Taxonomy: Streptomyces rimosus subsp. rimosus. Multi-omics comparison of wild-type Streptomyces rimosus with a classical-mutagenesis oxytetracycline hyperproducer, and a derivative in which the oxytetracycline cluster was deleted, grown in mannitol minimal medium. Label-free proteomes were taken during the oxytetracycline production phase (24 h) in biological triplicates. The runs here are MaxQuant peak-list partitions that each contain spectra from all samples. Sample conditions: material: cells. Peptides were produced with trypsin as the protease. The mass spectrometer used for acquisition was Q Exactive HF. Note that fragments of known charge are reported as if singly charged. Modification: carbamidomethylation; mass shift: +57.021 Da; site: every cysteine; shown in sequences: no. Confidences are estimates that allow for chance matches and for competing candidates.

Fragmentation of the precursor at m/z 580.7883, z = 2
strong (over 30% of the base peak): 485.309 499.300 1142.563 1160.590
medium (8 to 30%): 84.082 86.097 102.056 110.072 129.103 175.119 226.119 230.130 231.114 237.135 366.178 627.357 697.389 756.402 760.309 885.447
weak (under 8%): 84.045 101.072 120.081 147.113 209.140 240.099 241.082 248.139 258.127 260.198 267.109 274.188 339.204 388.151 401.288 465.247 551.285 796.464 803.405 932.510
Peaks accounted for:
175.119: y1
274.188: y2
499.300: y4
627.357: y5
756.402: y6
885.447: y7
258.127: b2-H2O
388.151: b3-NH3
101.072: a1
248.139: a2
84.045: immonium E-H2O
102.056: immonium E
120.081: immonium F
Suggested sequence: QFEEQPQVR (confidence 0.99)
Formula: C50H77N15O17
Monoisotopic mass: 1159.5622 Da
Mass error: -0.1 ppm
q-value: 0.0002
Source protein: 3-oxoadipyl-CoA/3-oxo-5,6-dehydrosuberyl-CoA thiolase (paaJ3, A0ABY3YWU4)
Organism: Streptomyces rimosus